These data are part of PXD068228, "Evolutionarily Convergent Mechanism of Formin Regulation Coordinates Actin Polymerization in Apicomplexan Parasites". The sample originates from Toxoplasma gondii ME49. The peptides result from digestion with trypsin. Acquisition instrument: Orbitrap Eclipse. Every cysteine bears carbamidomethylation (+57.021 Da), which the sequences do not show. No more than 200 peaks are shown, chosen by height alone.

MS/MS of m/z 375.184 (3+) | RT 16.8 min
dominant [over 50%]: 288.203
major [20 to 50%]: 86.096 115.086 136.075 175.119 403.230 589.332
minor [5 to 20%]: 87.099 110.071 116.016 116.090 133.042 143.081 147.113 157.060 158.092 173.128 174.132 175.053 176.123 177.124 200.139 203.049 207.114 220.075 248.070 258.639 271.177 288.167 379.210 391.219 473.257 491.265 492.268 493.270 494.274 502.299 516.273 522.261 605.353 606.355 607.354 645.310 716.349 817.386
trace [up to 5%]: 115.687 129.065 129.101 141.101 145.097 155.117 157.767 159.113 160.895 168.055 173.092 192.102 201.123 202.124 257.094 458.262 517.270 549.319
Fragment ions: {"175.119": "y1 +R", "288.203": "y2 +L", "403.230": "y3 +D", "158.092": "y1-NH3", "271.177": "y2-NH3", "86.096": "L/I immonium", "133.042": "C(cam) immonium", "176.123": "y1 iso1"}
Best match: KRM(ox)CEDLR
Certainty: 90%
Modifications: oxidation on M3
Formula: C43H78N16O15S2
Intensity explained: 34%
Bonds covered: 3 of 7
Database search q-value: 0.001
Protein match: DNA-directed RNA polymerase subunit (POLR1A, S8F472)
Protein's organism: Toxoplasma gondii
Neutral mass: 1122.530 Da
Stretches of unproven order: K1-E5